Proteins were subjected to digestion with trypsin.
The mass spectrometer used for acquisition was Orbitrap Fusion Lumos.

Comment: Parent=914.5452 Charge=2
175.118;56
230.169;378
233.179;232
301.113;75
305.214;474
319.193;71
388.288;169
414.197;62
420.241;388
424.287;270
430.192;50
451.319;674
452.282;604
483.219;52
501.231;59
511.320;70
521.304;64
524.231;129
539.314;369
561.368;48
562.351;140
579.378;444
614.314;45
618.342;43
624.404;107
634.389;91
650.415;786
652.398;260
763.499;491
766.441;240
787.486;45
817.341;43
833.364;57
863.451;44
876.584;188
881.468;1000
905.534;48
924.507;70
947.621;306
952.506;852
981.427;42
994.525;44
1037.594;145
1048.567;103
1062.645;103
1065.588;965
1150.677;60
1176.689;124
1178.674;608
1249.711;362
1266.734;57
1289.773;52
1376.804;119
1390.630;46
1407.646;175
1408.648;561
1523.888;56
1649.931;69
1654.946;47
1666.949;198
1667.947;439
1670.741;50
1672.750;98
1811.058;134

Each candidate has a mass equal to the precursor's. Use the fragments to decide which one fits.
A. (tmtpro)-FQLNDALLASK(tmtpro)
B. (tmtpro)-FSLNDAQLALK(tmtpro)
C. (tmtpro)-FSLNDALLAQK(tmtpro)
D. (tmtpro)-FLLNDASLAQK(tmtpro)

Candidate C.

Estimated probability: 99%
Fragment ions:
- 301.113: int(NDA)
- 305.214: intact tag
- 414.197: int(LNDA)
- 424.287: a1
- 430.192: int(SLND)
- 451.319: y1
- 452.282: b1
- 511.320: a2
- 521.304: b2-H2O
- 539.314: b2
- 561.368: y2-H2O
- 562.351: y2-NH3
- 579.378: y2
- 624.404: a3
- 634.389: b3-H2O
- 650.415: y3
- 652.398: b3
- 763.499: y4
- 766.441: b4
- 863.451: b5-H2O
- 876.584: y5
- 881.468: b5
- 905.534: parent-H2O++
- 924.507: a6
- 947.621: y6
- 952.506: b6
- 1037.594: a7
- 1048.567: b7-NH3
- 1062.645: y7
- 1065.588: b7
- 1150.677: a8
- 1176.689: y8
- 1178.674: b8
- 1249.711: b9
- 1289.773: y9
- 1376.804: y10